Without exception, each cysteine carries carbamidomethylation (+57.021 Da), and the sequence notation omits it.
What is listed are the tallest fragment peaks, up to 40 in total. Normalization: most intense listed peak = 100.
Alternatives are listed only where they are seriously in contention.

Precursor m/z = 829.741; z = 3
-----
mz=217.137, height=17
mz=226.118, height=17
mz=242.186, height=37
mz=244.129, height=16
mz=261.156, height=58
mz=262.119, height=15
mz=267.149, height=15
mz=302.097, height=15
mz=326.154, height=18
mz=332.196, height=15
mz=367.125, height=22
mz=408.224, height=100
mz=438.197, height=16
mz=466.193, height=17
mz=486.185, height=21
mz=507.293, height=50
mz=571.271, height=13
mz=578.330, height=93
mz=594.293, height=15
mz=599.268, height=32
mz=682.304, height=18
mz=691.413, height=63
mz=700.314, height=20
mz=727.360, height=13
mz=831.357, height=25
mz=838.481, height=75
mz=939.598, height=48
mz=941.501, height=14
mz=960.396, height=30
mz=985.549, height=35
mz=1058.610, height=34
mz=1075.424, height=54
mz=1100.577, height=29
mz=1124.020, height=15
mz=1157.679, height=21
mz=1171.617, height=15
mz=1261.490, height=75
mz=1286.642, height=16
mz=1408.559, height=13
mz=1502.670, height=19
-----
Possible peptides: {"IKPPMCITMEDADFFLAVFNK": 0.99}
Mods: only the fixed ones; Molecular formula: C114H175N25O31S3; Monoisotopic mass: 2486.2048 Da; Matched intensity: 62%; Backbone bonds with an ion: 13 of 20; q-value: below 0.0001; Protein match: Alanine--glyoxylate aminotransferase 2, mitochondrial (LOC127370292, A0A8C4HAX1); Protein positions: 487-507
Peak assignments:
mz,ion
242.19,b2
244.13,y2-17
261.16,y2
262.12,int(FN)
302.10,int(DAD)
326.15,int(PPM)
332.20,int(FLA)
408.22,y3
486.19,int(PPMC)
507.29,y4
578.33,y5
599.27,int(PPMCI)
691.41,y6
700.31,int(PPMCIT)
727.36,b6
838.48,y7
941.50,b8
985.55,y8
1100.58,y9
1171.62,y10
1286.64,y11
1502.67,b13

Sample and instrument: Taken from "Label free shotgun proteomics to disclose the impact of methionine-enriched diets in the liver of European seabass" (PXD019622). Origin (species): Dicentrarchus labrax. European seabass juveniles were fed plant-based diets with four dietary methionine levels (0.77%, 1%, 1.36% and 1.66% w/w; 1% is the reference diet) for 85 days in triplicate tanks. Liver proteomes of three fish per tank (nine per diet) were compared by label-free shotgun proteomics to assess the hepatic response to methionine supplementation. Sample conditions: material: liver; time: 85 days of feeding. Enzymatic digestion was performed using trypsin. The measurements were made on Q Exactive.